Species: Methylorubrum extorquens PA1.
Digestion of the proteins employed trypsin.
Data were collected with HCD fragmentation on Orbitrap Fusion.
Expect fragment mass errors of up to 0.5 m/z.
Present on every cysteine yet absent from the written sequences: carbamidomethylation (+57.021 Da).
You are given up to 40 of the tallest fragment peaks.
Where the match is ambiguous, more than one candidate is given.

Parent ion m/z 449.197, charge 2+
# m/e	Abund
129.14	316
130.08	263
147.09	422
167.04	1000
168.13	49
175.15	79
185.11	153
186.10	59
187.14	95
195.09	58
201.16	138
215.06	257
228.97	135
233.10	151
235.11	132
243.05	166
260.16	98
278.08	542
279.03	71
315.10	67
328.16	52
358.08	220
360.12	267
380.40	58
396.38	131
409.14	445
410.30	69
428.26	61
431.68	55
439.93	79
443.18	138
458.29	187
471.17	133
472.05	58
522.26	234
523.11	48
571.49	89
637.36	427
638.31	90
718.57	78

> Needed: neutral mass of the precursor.
(m/z − 1.00728) × 2 = 896.379 Da.

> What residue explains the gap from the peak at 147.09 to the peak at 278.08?
The observed gap, 130.99, agrees with the residue mass of methionine (M), 131.04.

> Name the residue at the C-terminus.
Residue: lysine (K).

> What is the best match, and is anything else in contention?
  EMDLMMK, confident, 99%

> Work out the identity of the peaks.
278.08 y2
409.14 y3
637.36 y5
147.09 y1
129.14 y1-18
522.26 y4
358.08 b3-18
243.05 b2-18
233.10 a2
471.17 b4-18
260.16 y2-18
638.31 y5 13C
410.30 y3 13C
472.05 b4-18 13C
523.11 y4 13C

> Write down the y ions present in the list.
y1, y2, y3, y4 and y5.

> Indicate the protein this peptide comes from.
C4-dicarboxylate ABC transporter (dctP, A0A1S1P477), residues 182 to 188.

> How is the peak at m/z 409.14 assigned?
The peak at m/z 409.14 comes from y3, that is, the last 3 residues (MMK), charge 1+.